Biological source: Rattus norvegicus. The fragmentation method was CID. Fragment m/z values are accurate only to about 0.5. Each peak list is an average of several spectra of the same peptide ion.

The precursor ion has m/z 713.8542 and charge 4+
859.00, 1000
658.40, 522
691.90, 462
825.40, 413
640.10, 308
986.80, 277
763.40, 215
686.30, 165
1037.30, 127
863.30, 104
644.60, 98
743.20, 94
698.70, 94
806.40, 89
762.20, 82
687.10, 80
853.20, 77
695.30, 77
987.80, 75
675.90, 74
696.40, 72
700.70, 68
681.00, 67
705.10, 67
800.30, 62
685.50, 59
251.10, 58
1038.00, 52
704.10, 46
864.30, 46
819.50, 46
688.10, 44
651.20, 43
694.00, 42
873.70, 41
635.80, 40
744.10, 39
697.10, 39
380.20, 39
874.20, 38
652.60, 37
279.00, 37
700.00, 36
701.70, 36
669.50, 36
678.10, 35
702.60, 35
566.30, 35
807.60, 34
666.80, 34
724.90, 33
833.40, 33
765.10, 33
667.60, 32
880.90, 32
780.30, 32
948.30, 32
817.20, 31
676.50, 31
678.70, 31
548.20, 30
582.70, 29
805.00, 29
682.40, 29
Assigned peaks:
686.30 → y13++
743.20 → y14++ +L
986.80 → y18++
658.40 → y18+++
1037.30 → y19++ +T
691.90 → y19+++
763.40 → y21+++ +DV
806.40 → y22+++ +E
825.40 → y23+++ +G
859.00 → y24+++ +T
279.00 → b2 +DY
380.20 → b3 +T
566.30 → b5 +GE
780.30 → b7 +DV
548.20 → b5-H2O
762.20 → b7-H2O
863.30 → b8-H2O
251.10 → a2
864.30 → b8-H2O isotope
Candidate: DYTGEDVTPENFLAVLRGDEEAVKGK, probability 90%
PTMs: none; Chemical formula: C124H194N32O45; Monoisotopic mass: 2851.3876 Da; From protein: Legumain (Lgmn, Q9R0J8); Protein positions: 104-129; Taxon: Rattus norvegicus